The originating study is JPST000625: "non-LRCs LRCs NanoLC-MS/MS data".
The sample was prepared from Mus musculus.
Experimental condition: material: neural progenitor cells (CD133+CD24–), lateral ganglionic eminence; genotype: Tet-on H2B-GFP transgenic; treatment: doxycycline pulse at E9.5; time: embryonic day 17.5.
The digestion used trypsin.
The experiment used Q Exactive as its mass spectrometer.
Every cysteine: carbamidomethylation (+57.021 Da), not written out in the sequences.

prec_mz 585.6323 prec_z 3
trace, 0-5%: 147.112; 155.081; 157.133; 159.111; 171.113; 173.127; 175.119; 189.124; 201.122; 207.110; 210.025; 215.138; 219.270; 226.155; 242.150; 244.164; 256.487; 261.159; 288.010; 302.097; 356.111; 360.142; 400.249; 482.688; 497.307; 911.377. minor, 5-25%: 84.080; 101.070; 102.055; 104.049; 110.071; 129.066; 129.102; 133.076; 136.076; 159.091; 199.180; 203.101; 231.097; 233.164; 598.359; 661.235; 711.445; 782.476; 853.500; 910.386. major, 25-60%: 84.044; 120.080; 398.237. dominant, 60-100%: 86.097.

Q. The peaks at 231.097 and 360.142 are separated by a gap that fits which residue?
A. Between the peaks lies a gap of 129.045, matching glutamate (E), for which the residue mass is 129.043.

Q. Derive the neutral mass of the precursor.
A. 1753.875 Da; that is (m/z − 1.00728) times 3.

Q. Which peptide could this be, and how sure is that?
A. TEEDEGLQAALTVPGPK, probability 99%

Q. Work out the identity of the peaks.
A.
86.097  imm L/I
398.237  y4
84.044  imm E-H2O
129.102  y1-H2O
101.070  imm Q
84.080  imm K-NH3
711.445  y7
598.359  y6
203.101  a2
661.235  b6
102.055  imm E
782.476  y8
853.500  y9
231.097  b2
244.164  y2
215.138  int(LT)
497.307  y5
201.122  int(TV)
147.112  y1
173.127  int(TV-CO)
226.155  y2-H2O
155.081  int(PG)
242.150  int(LQ)
171.113  int(GL)
302.097  int(DEG)
360.142  b3